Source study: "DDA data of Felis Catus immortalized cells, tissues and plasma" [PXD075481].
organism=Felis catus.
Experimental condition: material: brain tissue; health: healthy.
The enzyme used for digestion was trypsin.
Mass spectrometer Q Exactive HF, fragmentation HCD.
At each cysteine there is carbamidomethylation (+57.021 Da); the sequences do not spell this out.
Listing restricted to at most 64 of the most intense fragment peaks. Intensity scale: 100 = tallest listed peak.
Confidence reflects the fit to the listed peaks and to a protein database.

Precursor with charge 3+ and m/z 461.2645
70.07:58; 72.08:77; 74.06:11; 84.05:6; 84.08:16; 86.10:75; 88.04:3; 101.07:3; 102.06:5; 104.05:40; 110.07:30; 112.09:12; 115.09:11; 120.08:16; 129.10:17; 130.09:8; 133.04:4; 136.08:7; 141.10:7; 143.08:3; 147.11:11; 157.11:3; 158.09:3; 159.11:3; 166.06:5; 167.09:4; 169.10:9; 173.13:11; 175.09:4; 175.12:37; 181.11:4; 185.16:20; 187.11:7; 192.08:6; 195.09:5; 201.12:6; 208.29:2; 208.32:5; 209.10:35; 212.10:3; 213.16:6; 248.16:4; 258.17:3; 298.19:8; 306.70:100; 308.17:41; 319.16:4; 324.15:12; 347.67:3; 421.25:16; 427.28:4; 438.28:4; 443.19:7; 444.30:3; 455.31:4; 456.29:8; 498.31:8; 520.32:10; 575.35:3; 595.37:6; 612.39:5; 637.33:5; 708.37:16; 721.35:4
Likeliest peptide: GHDRLDLSVTIR (confidence 80%) or none of these (confidence 20%)
Labelled peaks: 175.12 = y1+, 575.35 = y5+, 195.09 = b2+, 347.67 = b6++, 157.11 = y1-H2O+, 158.09 = y1-NH3+, 167.09 = a2+, 72.08 = imm. V, 74.06 = imm. T, 86.10 = imm. L/I, 88.04 = imm. D, 110.07 = imm. H, 112.09 = imm. R-NH3
Apparently also in the isolation window: AHVIVMAATNRPNSIDPALRR (5+), giving 209.10 = b2+, 308.17 = b3+, 421.25 = b4+, 444.30 = y3+, 520.32 = b5+, 612.39 = y5+